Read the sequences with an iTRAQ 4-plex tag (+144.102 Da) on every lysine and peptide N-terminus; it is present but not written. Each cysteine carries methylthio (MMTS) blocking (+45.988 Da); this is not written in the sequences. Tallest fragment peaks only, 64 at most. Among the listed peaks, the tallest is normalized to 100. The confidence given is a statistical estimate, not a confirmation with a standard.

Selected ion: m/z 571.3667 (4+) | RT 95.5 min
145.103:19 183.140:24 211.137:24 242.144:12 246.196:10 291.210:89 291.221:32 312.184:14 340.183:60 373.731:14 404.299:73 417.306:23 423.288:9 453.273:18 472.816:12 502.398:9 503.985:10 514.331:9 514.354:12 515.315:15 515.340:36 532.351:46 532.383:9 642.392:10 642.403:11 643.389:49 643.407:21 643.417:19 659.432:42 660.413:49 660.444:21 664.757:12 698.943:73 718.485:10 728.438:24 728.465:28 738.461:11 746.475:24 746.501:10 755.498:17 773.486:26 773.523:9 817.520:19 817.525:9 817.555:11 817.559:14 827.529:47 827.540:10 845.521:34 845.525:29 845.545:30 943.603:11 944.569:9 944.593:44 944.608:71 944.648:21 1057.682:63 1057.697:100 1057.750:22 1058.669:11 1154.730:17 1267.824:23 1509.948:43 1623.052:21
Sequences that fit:
- KIESVVLPLELLQQLK (confident)
PTMs: only the fixed ones; Theoretical neutral mass: 2281.4350 Da; Share of listed intensity explained: 54%; Cleavages seen: 14 of 15; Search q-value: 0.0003; Order not fixed by the main ion series: I2-E3
Peak assignments: 291.210 (y1); 404.299 (y2); 532.351 (y3); 660.413 (y4); 773.486 (y5); 417.306 (b1); 659.432 (b3); 746.475 (b4); 373.731 (b4++); 845.525 (b5); 944.608 (b6); 1057.682 (b7); 1154.730 (b8); 1267.824 (b9); 698.943 (b10++); 1509.948 (b11); 1623.052 (b12); 515.340 (y3-NH3); 643.389 (y4-NH3); 642.403 (b3-NH3); 728.465 (b4-H2O); 827.529 (b5-H2O); 502.398 (a2); 453.273 (int LPLE)

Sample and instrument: The sample material stems from Arabidopsis thaliana. Recorded for this sample: material: root; fraction: SCX fraction 48. The peptides come from proteins digested with trypsin. MS/MS acquired on TripleTOF 5600.